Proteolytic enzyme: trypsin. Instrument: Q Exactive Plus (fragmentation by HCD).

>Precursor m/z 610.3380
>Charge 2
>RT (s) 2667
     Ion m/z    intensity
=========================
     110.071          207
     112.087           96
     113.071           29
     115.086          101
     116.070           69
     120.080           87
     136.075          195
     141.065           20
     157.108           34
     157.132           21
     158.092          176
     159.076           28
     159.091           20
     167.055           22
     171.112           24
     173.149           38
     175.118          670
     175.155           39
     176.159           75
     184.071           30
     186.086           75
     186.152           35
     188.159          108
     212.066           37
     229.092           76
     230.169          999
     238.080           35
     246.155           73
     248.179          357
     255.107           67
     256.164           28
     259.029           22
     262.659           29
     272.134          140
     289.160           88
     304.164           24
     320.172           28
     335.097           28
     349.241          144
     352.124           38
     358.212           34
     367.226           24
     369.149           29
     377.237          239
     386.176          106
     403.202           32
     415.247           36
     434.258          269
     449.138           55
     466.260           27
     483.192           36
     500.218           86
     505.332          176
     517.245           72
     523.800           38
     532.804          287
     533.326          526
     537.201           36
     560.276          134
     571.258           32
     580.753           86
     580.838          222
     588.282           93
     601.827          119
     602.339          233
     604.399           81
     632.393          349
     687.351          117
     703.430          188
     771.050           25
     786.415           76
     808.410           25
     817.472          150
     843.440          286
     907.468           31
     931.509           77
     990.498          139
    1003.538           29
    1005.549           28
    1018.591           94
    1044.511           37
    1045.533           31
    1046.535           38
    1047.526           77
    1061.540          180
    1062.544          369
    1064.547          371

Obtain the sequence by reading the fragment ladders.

In neutral form, the 2+ precursor at m/z 610.3380 has a mass of 1218.661 Da.

y ladder (C-terminus first), start = water + proton (19.018):
y1 175.118: +156.100 = R
y2 289.160: +114.042 = N
y3 403.202: +114.042 = N
y4 517.245: +114.043 = N
y5 588.282: +71.037 = A
y6 687.351: +99.069 = V
y7 786.415: +99.064 = V
y8 843.440: +57.025 = G
Last y ion to whole peptide (MH+): 376.23 = F with the terminal +229.16

Stepping through the b ions from the N-terminus, beginning from a proton (1.007):
b1 377.237: +376.230 = F with the terminal +229.16
b2 434.258: +57.021 = G
b3 533.326: +99.068 = V
b4 632.393: +99.067 = V
b5 703.430: +71.037 = A
b6 817.472: +114.042 = N
b7 931.509: +114.037 = N
How far from the last b ion to MH+ minus water? 270.15 = a gap, perhaps N + R

Answer: the peptide is (+229.16)-FGVVANNNR, with calculated mass 1218.667 Da.

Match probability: 0.99
What each peak is:
| m/z | ion |
|---|---|
| 112.09 | immonium R-NH3 |
| 120.08 | immonium F |
| 157.11 | y1-H2O |
| 158.09 | y1-NH3 |
| 171.11 | int(VA) |
| 175.12 | y1 |
| 186.09 | int(AN) |
| 229.09 | int(NN) |
| 230.17 | whole tag |
| 256.16 | int(GVV) |
| 272.13 | y2-NH3 |
| 289.16 | y2 |
| 349.24 | a1 |
| 377.24 | b1 |
| 386.18 | y3-NH3 |
| 403.20 | y3 |
| 434.26 | b2 |
| 500.22 | y4-NH3 |
| 505.33 | a3 |
| 517.25 | y4 |
| 533.33 | b3 |
| 571.26 | y5-NH3 |
| 588.28 | y5 |
| 601.83 | p-NH3^2 |
| 604.40 | a4 |
| 632.39 | b4 |
| 687.35 | y6 |
| 703.43 | b5 |
| 786.42 | y7 |
| 817.47 | b6 |
| 843.44 | y8 |
| 931.51 | b7 |